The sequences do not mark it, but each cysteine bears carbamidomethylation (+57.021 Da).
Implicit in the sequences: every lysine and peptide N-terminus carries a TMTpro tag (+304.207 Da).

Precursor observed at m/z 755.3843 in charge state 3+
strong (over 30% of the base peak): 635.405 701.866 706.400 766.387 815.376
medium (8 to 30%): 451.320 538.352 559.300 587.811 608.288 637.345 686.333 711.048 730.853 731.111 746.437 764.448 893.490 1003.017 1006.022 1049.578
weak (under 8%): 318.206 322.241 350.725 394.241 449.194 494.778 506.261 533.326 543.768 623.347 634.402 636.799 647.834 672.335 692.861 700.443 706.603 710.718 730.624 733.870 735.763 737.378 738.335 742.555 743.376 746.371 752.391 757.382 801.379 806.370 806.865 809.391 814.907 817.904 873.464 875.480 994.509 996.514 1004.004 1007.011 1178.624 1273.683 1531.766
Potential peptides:
#1 RGIS[+79.9663]SSNEGVEEPSK (strong)
Mods: phosphorylation on S4
Molecular formula: C79[13C]14H157N22[15N]4O36P
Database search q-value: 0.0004
Protein: CDKN2A-interacting protein (Cdkn2aip, Q8BI72)
Location: 121-135
Measured neutral mass: 2263.131 Da
Peak annotations: 635.405 y3+, 766.387 b12-H3PO4++, 815.376 b12++, 701.866 b11-H3PO4++, 637.345 b10-H3PO4++, 893.490 y5+, 686.333 b10++, 1049.578 y7+, 764.448 y4+, 451.320 y1+, 559.300 b8-H3PO4++, 538.352 y2+, 608.288 b8++, 587.811 b9-H3PO4++, 746.437 y4-H2O+, 700.443 b4-H3PO4+, 875.480 y5-H2O+, 318.206 y3++, 806.865 b12-NH3++, 1531.766 b12-H3PO4+, 350.725 b4-H3PO4++, 494.778 b7-H3PO4++, 394.241 b5-H3PO4++, 636.799 b9++, 1273.683 b10-H3PO4+, 814.907 b13-H3PO4++, 543.768 b7++, 1178.624 y8+, 806.370 b12-H2O++, 733.870 y11++

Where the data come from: Material from Mus musculus was analysed. The study asks how the Parkinson's disease-linked LRRK2 G2019S variant, and a kinase-dead D1994A mutant, change LRRK2 substrate phosphorylation in mouse bone marrow-derived macrophages after lysosomal damage. Wild-type and mutant macrophages, untreated or treated with LLOMe, were compared by TMTpro 16-plex proteomics and phosphoproteomics with four replicates per condition. Cells lysed in urea buffer, reduced, alkylated, digested with LysC and trypsin, TMTpro 16-plex labelled and pooled. Phosphopeptides enriched by sequential metal oxide affinity chromatography (SMOAC), basic reversed-phase fractionated, analysed on an Orbitrap Eclipse with HCD MS2 or SPS MS3. The sample: material: bone marrow-derived macrophages. Digest: trypsin. MS/MS on Orbitrap Eclipse, fragmentation by CID.